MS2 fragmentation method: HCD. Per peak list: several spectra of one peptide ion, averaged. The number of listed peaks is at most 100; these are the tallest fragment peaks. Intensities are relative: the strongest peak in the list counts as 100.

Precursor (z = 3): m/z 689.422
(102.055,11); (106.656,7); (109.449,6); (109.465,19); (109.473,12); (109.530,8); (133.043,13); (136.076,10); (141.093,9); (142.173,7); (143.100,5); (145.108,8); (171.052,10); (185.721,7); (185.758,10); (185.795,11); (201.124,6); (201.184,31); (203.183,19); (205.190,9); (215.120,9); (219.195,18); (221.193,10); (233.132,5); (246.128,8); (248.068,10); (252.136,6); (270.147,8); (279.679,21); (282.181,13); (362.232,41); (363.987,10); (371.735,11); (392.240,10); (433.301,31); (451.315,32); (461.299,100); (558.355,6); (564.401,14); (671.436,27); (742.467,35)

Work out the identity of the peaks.
mz,ion
133.043,Imm-C(cam)
201.124,IS internal
248.068,SC[+57.0215] internal
282.181,PIA internal
362.232,b1
433.301,a2
451.315,y1
461.299,b2
558.355,b3
564.401,y2
671.436,b4
742.467,b5

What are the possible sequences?
[+304.2054]-GVPIAISC[+57.0215]LSSLLK[+304.2054] (confidence 99%)

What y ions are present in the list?
y1 and y2.

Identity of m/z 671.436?
m/z 671.436 is labelled b4, which refers to the first 4 residues (GVPI), charge 1+.

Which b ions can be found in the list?
b1, b2, b3, b4 and b5.